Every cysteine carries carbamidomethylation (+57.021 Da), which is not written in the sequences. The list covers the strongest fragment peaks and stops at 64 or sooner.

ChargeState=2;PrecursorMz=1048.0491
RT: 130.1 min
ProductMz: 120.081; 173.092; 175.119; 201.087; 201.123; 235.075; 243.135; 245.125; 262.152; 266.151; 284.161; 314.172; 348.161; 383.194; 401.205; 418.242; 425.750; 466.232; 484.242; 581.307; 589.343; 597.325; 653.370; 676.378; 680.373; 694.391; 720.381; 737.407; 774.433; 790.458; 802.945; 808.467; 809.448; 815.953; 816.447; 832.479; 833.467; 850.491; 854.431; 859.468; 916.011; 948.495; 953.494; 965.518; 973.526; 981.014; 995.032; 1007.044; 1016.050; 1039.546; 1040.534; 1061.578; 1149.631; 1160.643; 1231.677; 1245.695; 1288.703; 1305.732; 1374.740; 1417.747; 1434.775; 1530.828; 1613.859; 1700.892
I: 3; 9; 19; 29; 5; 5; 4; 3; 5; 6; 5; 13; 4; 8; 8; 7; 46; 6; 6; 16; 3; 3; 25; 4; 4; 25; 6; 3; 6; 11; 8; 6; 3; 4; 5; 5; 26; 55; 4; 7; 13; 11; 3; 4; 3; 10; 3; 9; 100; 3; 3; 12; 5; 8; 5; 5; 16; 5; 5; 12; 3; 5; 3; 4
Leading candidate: AEISM[Oxidation]LEGAVLDIRYGVSR
Match confidence: very strong
PTMs: oxidation on M5 | Elemental formula: C90H151N25O30S | Calculated monoisotopic mass: 2094.0779 Da | Precursor error: +2.7 ppm | Share of listed intensity explained: 70% | Backbone bonds with an ion: 14 of 18 | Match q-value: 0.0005 | Source protein: Glutathione S-transferase class-mu 26 kDa isozyme (P08515) | Residues: 90-108 | Organism: Schistosoma japonicum | Residues the ladder does not order: A1-E2, G8-A9, V10-L11, G16-V17
Fragment annotation:
* 1016.05 = precursor-CH4SO^2+
* 850.49 = y7
* 201.09 = b2
* 833.47 = y7-NH3
* 653.37 = y12^2+
* 175.12 = y1
* 1288.70 = y12-NH3
* 581.31 = y5
* 314.17 = b3
* 1061.58 = y9-NH3
* 1417.75 = y13-NH3
* 948.50 = y8-NH3
* 173.09 = a2
* 1160.64 = y10-NH3
* 401.21 = b4
* 383.19 = b4-H2O
* 418.24 = y4
* 484.24 = b5-CH4SO
* 774.43 = y14^2+
* 720.38 = y6-NH3
* 235.08 = SM[Oxidation] internal
* 201.12 = IS internal
* 1305.73 = y12
* 1530.83 = y14-NH3
* 832.48 = y7-H2O
* 262.15 = y2
* 1231.68 = y11-NH3
* 348.16 = ISM[Oxidation] internal
* 965.52 = y8
* 854.43 = b9-CH4SO
* 243.14 = EI internal
* 1039.55 = precursor-NH3^2+
* 245.13 = y2-NH3
* 1613.86 = b15-CH4SO
* 737.41 = y6
* 1434.78 = y13
* 597.33 = b6-CH4SO
* 953.49 = b10-CH4SO
* 589.34 = y10^2+

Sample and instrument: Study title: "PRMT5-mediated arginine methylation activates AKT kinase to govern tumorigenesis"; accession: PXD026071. Organism(s): Homo sapiens. Sample conditions: strain: HEK293T; material: cells; genotype: HA-AKT1 overexpression; time: 48 h post transfection; extract: HA immunoprecipitation, AKT1 gel band. The digestion used trypsin. Instrument and fragmentation method: Orbitrap Fusion Lumos, HCD.